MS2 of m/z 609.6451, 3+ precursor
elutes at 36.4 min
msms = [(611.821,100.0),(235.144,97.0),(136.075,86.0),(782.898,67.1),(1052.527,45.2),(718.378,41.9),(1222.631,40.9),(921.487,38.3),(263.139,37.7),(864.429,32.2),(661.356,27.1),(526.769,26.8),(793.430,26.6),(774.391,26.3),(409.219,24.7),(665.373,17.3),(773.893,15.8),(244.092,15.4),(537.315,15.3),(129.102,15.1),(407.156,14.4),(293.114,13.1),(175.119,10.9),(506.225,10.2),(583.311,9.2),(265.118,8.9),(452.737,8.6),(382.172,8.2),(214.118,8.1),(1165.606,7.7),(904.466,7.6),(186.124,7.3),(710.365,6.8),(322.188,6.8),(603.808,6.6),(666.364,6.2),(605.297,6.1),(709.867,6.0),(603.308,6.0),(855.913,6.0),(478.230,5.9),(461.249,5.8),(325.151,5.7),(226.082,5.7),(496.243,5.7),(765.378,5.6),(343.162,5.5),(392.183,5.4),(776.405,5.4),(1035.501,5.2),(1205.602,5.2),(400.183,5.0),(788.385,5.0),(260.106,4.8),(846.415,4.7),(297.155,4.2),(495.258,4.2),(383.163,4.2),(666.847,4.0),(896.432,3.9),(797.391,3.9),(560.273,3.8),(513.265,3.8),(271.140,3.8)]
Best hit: VYENVGLMQQQKSFR
Est. probability: 99%
Other contenders: none
Calculated mass: 1825.9145 Da
Mass error: -0.6 ppm
Share of listed intensity explained: 91%
Bonds covered: 14 of 14
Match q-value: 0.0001
Species: Homo sapiens
Measured neutral mass: 1825.913 Da
Annotation:
m/z 136.08: imm Y
m/z 175.12: y1
m/z 186.12: int. NV-CO
m/z 214.12: int. NV
m/z 226.08: int. EN-H2O
m/z 235.14: a2
m/z 244.09: int. EN
m/z 260.11: int. MQ
m/z 263.14: b2
m/z 265.12: int. YE-CO
m/z 271.14: int. NVG
m/z 293.11: int. YE
m/z 322.19: y2
m/z 325.15: int. ENV-H2O
m/z 343.16: int. ENV
m/z 392.18: b3
m/z 400.18: int. ENVG
m/z 407.16: int. YEN
m/z 409.22: y3
m/z 452.74: y7-NH3++
m/z 461.25: y7++
m/z 478.23: a4
m/z 506.23: b4
m/z 526.77: y8++
m/z 537.32: y4
m/z 583.31: y9++
m/z 603.31: y10-NH3++
m/z 603.81: y10-NH3++ isotope
m/z 605.30: b5
m/z 611.82: y10++
m/z 661.36: y11++
m/z 665.37: y5
m/z 718.38: y12++
m/z 773.89: y13-H2O++
m/z 774.39: y13-NH3++
m/z 776.41: y6-NH3
m/z 782.90: y13++
m/z 793.43: y6
m/z 855.91: y14-NH3++
m/z 864.43: y14++
m/z 904.47: y7-NH3
m/z 921.49: y7
m/z 1035.50: y8-NH3
m/z 1052.53: y8
m/z 1165.61: y9
m/z 1205.60: y10-NH3
m/z 1222.63: y10

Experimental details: The sample analysed here came from Homo sapiens. Protease for the digest: trypsin. Acquisition: HCD on Orbitrap Eclipse.